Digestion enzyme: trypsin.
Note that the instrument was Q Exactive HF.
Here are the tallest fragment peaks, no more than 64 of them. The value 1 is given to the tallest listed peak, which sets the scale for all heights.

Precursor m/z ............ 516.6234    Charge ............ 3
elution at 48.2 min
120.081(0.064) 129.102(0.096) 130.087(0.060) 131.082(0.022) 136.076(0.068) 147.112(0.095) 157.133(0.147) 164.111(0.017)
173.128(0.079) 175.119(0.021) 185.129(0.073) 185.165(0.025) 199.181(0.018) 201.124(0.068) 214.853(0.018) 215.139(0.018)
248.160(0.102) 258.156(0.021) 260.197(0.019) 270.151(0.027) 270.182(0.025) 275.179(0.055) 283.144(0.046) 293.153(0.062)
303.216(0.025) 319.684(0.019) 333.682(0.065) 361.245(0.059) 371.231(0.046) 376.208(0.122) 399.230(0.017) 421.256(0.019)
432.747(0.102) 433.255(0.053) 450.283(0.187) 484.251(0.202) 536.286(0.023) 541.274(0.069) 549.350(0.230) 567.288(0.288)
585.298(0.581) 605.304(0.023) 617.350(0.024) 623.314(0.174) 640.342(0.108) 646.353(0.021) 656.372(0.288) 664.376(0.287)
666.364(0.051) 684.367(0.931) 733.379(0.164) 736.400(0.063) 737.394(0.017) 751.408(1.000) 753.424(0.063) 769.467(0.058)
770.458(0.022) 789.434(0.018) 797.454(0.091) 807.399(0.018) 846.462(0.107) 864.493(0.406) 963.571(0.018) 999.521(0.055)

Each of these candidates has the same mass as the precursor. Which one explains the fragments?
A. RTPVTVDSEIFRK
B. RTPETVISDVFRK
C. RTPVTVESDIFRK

Which one? B, RTPETVISDVFRK.

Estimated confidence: 99%
Assignments: y6 751.408, b6 684.367, b5 585.298, y7 864.493, b5-18 567.288, a6 656.372, y5 664.376, y4 549.350, b4 484.251, y3 450.283, y6(2+) 376.208, y7(2+) 432.747, y1-18 129.102, y1 147.112, b7 797.454, TV-28 internal 173.128, b10-17(2+) 541.274, TV internal 201.124, b6-18(2+) 333.682, immonium F 120.081, b5(2+) 293.153, y1-17 130.087, b9 999.521, y4(2+) 275.179, y3-17 433.255, b6-18 666.364, y2 303.216, b2 258.156, y8 963.571, b7(2+) 399.230